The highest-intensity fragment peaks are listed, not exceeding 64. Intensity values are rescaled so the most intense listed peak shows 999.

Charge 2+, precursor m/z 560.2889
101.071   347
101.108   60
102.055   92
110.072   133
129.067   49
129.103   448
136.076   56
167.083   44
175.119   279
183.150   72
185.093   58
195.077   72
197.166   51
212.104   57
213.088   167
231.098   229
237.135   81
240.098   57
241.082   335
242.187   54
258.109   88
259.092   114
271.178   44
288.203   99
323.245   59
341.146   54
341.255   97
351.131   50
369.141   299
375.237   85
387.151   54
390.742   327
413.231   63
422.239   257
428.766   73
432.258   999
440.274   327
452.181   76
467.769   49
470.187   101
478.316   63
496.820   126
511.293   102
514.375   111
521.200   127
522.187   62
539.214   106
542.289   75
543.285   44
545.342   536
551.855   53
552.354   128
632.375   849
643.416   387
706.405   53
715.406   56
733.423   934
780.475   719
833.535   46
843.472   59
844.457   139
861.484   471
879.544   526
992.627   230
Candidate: EEQTSLGSIR
Confidence: firm
Formula: C45H78N14O19
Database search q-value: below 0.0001
Stretches of unproven order: none
Fragment annotation: {"Imm-Q": 101.071, "a1": 102.055, "y1": 175.119, "a2": 231.098, "int EQ-18": 240.098, "b2-18": 241.082, "int EQ": 258.109, "b2": 259.092, "y2-17": 271.178, "y2": 288.203, "b3-18": 369.141, "y3": 375.237, "b3": 387.151, "y8-18^2": 422.239, "y4": 432.258, "b4-18": 470.187, "y5": 545.342, "y6": 632.375, "y7-18": 715.406, "y7": 733.423, "y8-18": 843.472, "y8-17": 844.457, "y8": 861.484}

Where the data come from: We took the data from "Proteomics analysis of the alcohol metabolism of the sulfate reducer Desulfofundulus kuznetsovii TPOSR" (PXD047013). The specimen is from Desulfofundulus sp. TPOSR. Sample details: strain: TPOSR (DSM 110707); genome: GCF_011393055.1; material: cells; treatment: lactate (20 mM) as electron donor; time: mid-exponential phase. Digestion was done with trypsin. Recorded with HCD fragmentation (instrument: Orbitrap Exploris 480).